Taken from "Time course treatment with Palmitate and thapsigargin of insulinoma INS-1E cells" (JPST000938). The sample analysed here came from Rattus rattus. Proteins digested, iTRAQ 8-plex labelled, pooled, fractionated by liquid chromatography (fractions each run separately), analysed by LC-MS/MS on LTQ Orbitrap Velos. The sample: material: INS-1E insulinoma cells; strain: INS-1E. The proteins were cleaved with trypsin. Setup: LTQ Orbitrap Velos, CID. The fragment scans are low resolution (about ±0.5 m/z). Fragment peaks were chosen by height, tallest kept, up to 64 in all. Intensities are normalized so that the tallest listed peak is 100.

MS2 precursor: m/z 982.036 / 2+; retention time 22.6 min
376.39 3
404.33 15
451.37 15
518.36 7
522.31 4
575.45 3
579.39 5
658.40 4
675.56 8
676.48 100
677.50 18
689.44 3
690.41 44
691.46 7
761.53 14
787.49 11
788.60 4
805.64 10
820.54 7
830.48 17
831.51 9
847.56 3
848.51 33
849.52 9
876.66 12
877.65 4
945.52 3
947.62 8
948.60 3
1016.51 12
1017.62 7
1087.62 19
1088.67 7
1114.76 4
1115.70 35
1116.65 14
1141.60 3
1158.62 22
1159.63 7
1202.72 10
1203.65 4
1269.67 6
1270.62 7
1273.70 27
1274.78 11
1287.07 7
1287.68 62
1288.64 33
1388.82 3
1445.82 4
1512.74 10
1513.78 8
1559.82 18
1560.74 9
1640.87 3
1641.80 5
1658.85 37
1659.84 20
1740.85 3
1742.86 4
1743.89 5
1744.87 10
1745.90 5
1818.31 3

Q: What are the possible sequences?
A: [iTRAQ8plex]-VNGDASPAAAEPGAK[iTRAQ8plex] (confidence 0.99)

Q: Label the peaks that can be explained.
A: y1 = 451.37, y2 = 522.31, y3 = 579.39, y4 = 676.48, y5 = 805.64, y6 = 876.66, y7 = 947.62, y9 = 1115.70, y10 = 1202.72, y11 = 1273.70, y12 = 1388.82, y13 = 1445.82, y14 = 1559.82, b1 = 404.33, b2 = 518.36, b3 = 575.45, b4 = 690.41, b5 = 761.53, b6 = 848.51, b7 = 945.52, b8 = 1016.51, b9 = 1087.62, b10 = 1158.62, b11 = 1287.68, b14 = 1512.74, y4-18 = 658.40, y5-18 = 787.49, b6-18 = 830.48, b10-17 = 1141.60, b11-18 = 1269.67, b11-17 = 1270.62, a1 = 376.39, a6 = 820.54, y4 13C = 677.50, b4 13C = 691.46, y5-18 13C = 788.60, b6 13C = 849.52, y6 13C = 877.65, y7 13C = 948.60, b8 13C = 1017.62, b9 13C = 1088.67, y9 13C = 1116.65, b10 13C = 1159.63, y10 13C = 1203.65, y11 13C = 1274.78, b11 13C = 1288.64, b14 13C = 1513.78, y14 13C = 1560.74

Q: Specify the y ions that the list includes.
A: y1, y2, y3, y4, y5, y6, y7, y9, y10, y11, y12, y13 and y14.